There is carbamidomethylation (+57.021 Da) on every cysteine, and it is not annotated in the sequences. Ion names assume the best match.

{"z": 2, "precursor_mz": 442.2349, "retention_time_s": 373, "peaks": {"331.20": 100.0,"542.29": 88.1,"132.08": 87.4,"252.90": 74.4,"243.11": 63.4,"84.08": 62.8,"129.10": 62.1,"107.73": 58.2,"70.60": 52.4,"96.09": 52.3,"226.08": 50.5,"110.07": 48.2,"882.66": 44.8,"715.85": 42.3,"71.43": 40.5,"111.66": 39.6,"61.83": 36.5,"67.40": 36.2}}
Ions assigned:
  331.20 y3+
  542.29 y5+
  243.11 b2+
  129.10 y1-H2O+
  226.08 b2-NH3+
  84.08 immonium K-NH3
Suggested sequence: NQVPNPSK
Assignment confidence: highly likely
Modifications: none
Chemical formula: C37H62N12O13
Calculated mass: 882.4559 Da
Intensity explained: 41%
Backbone bonds with an ion: 3 of 7
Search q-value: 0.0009
Source protein: Glutathione S-transferase (ASPBRDRAFT_161948, A0A1L9U5W7)
Protein positions: 13-20
Precursor neutral mass: 882.455 Da

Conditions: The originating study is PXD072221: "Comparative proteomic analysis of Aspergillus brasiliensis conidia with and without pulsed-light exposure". Sample from Aspergillus brasiliensis CBS 101740. Recorded for this sample: strain: CBS 101740; material: conidia; treatment: pulsed light; dose: 1.24 J/cm2. Enzyme: trypsin. Acquisition instrument: Q Exactive HF.